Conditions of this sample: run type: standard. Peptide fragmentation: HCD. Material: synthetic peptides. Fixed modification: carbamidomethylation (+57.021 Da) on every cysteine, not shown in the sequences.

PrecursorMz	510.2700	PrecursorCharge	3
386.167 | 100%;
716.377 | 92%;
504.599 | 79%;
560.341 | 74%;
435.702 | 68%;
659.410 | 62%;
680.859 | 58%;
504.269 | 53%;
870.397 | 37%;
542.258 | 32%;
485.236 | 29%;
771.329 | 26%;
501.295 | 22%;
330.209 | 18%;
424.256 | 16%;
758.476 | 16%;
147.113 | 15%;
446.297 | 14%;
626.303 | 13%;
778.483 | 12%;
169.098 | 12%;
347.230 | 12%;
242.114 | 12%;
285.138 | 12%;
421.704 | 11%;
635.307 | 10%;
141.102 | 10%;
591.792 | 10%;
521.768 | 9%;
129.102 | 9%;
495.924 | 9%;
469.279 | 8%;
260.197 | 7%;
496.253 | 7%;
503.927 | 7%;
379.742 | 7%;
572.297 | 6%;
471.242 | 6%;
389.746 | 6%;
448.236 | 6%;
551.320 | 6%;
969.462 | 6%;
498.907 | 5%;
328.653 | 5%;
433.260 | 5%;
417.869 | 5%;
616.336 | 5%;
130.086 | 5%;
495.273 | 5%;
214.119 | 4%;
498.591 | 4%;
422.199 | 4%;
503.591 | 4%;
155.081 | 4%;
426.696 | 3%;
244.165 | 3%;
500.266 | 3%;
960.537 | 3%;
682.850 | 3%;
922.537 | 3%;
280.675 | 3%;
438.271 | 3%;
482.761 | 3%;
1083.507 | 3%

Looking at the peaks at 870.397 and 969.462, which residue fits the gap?
The distance between the peaks is 99.065, which fits the residue mass of valine (V), 99.068.

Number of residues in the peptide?
14 residues in total.

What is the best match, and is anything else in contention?
PAERDSDVVNVSLK (99%)

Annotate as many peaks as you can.
147.113 (y1), 260.197 (y2), 347.230 (y3), 446.297 (y4), 560.341 (y5), 280.675 (y5^2+), 659.410 (y6), 330.209 (y6^2+), 758.476 (y7), 379.742 (y7^2+), 960.537 (y9), 616.336 (y11^2+), 680.859 (y12^2+), 716.377 (y13^2+), 169.098 (b2), 285.138 (b5^2+), 328.653 (b6^2+), 771.329 (b7), 386.167 (b7^2+), 870.397 (b8), 435.702 (b8^2+), 969.462 (b9), 485.236 (b9^2+), 1083.507 (b10), 542.258 (b10^2+), 591.792 (b11^2+), 635.307 (b12^2+), 129.102 (y1-18), 130.086 (y1-17), 426.696 (b8-18^2+), 626.303 (b12-18^2+), 682.850 (b13-18^2+), 141.102 (a2), 504.269 (p-18^3+), 504.599 (p-17^3+), 214.119 (VN internal)

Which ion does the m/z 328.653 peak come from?
The m/z 328.653 peak is b6^2+, meaning the first 6 residues (PAERDS), charge 2+.

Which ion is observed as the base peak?
The peak at m/z 386.167 comes from b7^2+, that is, the first 7 residues (PAERDSD), charge 2+.

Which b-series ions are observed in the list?
b2, b5, b6, b7, b8, b9, b10, b11 and b12.

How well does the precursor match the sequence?
theoretical_mz=510.2704; error=-0.7 ppm.